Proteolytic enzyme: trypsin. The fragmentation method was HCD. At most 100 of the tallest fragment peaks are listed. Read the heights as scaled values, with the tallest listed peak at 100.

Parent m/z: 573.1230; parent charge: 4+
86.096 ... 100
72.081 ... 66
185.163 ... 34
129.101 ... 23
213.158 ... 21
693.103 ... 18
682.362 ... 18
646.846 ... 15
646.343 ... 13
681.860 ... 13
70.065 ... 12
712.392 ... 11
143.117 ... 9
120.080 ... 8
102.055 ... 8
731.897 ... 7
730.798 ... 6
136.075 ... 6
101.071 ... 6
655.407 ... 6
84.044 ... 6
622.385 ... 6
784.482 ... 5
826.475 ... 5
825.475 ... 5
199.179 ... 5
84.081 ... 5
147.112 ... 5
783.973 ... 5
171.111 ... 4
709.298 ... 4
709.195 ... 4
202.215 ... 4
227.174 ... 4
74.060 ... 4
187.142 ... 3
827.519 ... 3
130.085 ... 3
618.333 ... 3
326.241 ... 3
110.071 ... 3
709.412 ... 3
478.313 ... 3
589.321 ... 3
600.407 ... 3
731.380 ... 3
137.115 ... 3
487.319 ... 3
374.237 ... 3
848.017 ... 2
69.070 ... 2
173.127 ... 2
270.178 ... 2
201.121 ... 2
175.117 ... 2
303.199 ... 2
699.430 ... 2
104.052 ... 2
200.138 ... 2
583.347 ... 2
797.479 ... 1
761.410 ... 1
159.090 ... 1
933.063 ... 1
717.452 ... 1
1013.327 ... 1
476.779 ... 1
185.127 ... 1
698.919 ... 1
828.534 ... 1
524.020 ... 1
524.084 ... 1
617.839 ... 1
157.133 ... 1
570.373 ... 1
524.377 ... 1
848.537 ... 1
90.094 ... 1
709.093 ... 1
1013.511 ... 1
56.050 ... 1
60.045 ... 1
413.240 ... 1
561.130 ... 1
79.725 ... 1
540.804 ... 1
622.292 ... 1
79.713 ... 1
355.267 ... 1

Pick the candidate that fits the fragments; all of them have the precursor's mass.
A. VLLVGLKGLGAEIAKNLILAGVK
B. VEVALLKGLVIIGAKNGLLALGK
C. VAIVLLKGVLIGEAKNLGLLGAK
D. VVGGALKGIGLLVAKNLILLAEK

Choice A (VLLVGLKGLGAEIAKNLILAGVK). Matched b and y ions per candidate: 18 for A, 3 for B, 5 for C and 3 for D.

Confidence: firm, 99%
Fragment annotation: V immonium (72.08), y1(2+) (74.06), E-H2O immonium (84.04), K-NH3 immonium (84.08), L/I immonium (86.10), E immonium (102.06), y1-H2O (129.10), y1-NH3 (130.09), int GL-CO (143.12), y1 (147.11), int IA-CO (157.13), int GL (171.11), int IA (185.13), a2 (185.16), int LL-CO (199.18), int AK (200.14), b2 (213.16), int LL (227.17), int LVG (270.18), y3 (303.20), b3 (326.24), y4 (374.24), y9(2+) (478.31), y5 (487.32), y11(2+) (570.37), y6 (600.41), y19(3+) (622.39), y20(3+) (655.41), y21(3+) (693.10), y14(2+) (698.92), y22(3+) (730.80), y16(2+) (783.97), y8 (827.52), y17(2+) (848.02), y19(2+) (933.06)